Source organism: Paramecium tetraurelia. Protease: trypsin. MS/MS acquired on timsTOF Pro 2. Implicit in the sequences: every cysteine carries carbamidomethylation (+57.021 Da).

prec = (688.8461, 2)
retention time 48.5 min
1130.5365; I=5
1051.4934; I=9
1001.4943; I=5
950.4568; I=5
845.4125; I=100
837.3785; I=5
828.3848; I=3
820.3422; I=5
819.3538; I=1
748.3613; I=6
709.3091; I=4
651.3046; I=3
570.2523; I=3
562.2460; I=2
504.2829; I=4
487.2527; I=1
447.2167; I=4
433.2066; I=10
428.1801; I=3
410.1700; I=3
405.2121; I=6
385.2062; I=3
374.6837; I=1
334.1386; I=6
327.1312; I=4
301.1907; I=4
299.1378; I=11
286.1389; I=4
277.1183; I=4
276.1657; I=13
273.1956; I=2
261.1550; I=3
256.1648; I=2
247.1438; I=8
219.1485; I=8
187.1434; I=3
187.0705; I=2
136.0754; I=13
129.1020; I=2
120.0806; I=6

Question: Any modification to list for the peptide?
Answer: Negative.

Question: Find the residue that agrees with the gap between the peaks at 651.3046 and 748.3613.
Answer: The step is 97.0567; proline (P) has residue mass 97.0528 and matches it.

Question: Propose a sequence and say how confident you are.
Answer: VFEGVPPPYDTR (firm)

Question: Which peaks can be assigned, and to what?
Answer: 276.1657 (y2 +TR), 651.3046 (y5 +PYD), 748.3613 (y6 +P), 374.6837 (y6^2), 845.4125 (y7 +P), 1001.4943 (y9 +GV), 1130.5365 (y10 +E), 247.1438 (b2 +VF), 433.2066 (b4 +EG), 828.3848 (y7-NH3), 219.1485 (a2), 405.2121 (a4), 187.0705 (int(EG)), 277.1183 (int(FE)), 286.1389 (int(EGV)), 334.1386 (int(FEG)), 570.2523 (int(PPPYD)), 120.0806 (F immonium), 136.0754 (Y immonium)

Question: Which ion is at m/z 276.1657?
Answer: For m/z 276.1657, the assignment is y2: the last 2 residues (TR), charge 1+.

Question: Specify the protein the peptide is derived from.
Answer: 60S ribosomal protein L13a (GSPATT00033765001, A0BZE5), residues 103 to 114 (other genes whose proteins hold it: 2).

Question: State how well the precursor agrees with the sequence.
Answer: The calculated value is m/z 688.8459, and the resulting error is +0.3 ppm.

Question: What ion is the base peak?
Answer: m/z 845.4125 is identified as y7, representing the last 7 residues (PPPYDTR), charge 1+.